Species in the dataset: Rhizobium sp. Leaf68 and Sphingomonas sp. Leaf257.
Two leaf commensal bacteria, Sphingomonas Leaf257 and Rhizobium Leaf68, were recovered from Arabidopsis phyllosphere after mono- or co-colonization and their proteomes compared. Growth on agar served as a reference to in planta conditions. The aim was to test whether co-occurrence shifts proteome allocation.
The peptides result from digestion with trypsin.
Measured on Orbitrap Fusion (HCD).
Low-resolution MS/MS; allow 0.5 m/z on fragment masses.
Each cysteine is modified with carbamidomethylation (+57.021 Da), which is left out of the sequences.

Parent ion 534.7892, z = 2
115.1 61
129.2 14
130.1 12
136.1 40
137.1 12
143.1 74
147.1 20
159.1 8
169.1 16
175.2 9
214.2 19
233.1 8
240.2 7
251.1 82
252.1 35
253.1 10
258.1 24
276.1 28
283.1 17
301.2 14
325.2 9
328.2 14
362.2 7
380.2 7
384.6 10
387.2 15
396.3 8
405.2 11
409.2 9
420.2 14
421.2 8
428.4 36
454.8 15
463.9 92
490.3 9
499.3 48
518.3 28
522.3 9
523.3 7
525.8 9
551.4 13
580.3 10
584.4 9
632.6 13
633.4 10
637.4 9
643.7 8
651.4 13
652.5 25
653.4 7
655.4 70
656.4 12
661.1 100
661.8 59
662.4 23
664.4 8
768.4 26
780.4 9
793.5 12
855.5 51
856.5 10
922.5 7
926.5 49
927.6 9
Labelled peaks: y(1) +K 147.1, y(2) +E 276.1, y(3) +E 405.2, y(4) +L 518.3, y(5) +H 655.4, y(5)²⁺ 328.2, y(6) +I 768.4, y(7) +S 855.5, y(7)²⁺ 428.4, y(8) +A 926.5, y(8)²⁺ 463.9, y(9)²⁺ +A 499.3, b(2) +AA 143.1, b(3) +A 214.2, b(4) +S 301.2, b(6) +IH 551.4, b(7) +L 664.4, b(8) +E 793.5, b(9) +E 922.5, y(1)-H2O 129.2, y(2)-H2O 258.1, y(3)-H2O 387.2, b(4)-H2O 283.1, b(5)-H2O 396.3, a(2) 115.1, precursor-H2O²⁺ 525.8, y(5) M+1 656.4, y(7) M+1 856.5, y(8) M+1 927.6
Potential peptides:
  AAASIHLEEK | almost certain
Molecular formula: C46H77N13O16
Theoretical neutral mass: 1067.5611 Da
Mass error: +2.5 ppm
From protein: Large ribosomal subunit protein bL25 (rplY, A0A147IXA3)
Location: 39-48
Measured neutral mass: 1067.564 Da
Order not shown by the fragments: none